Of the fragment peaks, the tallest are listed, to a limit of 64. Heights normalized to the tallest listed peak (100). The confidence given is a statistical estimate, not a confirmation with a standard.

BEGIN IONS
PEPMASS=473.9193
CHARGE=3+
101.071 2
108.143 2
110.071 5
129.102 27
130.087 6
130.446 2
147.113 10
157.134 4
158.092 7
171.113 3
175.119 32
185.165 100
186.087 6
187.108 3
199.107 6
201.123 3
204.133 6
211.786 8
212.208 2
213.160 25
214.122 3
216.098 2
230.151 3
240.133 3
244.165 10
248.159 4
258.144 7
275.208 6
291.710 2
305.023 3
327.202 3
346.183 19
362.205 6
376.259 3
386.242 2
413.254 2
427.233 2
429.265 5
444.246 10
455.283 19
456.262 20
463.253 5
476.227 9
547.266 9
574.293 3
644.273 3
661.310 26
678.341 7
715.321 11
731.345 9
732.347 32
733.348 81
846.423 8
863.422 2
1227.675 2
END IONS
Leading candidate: KESVIGQSQTGTGK (confident, 99%)
Calculated monoisotopic mass: 1418.7365 Da | Precursor mass error: -0.3 ppm | Share of listed intensity explained: 21% | Protein match: DEAD-box ATP-dependent RNA helicase CshB (cshB, P54475)
Labelled peaks:
mz,ion
101.071,imm Q
129.102,y1-H2O
130.087,y1-NH3
147.113,y1
187.108,y2-NH3
204.133,y2
230.151,a2
240.133,b2-H2O
258.144,b2
362.205,y4
444.246,b4
463.253,y5
661.310,y7-NH3
678.341,y7
863.422,y9

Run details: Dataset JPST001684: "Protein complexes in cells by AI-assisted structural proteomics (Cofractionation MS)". The material is from Bacillus subtilis subsp. subtilis str. 168. Experimental condition: strain: 168. The sample was digested using trypsin. Instrument used: Q Exactive.